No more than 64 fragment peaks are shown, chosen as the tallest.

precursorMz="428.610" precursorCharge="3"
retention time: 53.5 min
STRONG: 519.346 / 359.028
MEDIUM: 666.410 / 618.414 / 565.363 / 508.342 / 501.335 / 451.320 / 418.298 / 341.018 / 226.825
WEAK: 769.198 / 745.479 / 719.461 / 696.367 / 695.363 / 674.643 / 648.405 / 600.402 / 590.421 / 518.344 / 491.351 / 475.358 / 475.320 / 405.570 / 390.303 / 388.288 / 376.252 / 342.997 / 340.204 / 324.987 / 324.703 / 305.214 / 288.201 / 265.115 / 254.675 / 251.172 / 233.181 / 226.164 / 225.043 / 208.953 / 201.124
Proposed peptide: (tmtpro)-LTVTGGK(tmtpro) (99%)
Formula: C45[13C]14H104N10[15N]4O16; Protein match: Uncharacterized protein (Bd3774, Q6MGZ1); Residues: 73-79; Organism: Bdellovibrio bacteriovorus
Annotated peaks: int(TV) 201.124, y1^2 226.164, y2^2 254.675, tag ion 305.214, y4-H2O^2 324.703, a1 390.303, b1 418.298, y1 451.320, a2 491.351, b2-H2O 501.335, y2 508.342, b2 519.346, y3 565.363, a3 590.421, b3-H2O 600.402, b3 618.414, y4-H2O 648.405, y4 666.410, b4 719.461

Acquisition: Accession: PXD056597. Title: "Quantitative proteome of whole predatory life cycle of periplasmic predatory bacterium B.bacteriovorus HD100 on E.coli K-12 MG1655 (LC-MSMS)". The sample was sourced from Bdellovibrio bacteriovorus HD100. The sample: strain: HD100 and K-12 MG1655; material: cell pellet; genotype: wild type; medium: Ca/HEPES buffer. Proteolysis was carried out with trypsin. Spectra from Orbitrap Fusion Lumos.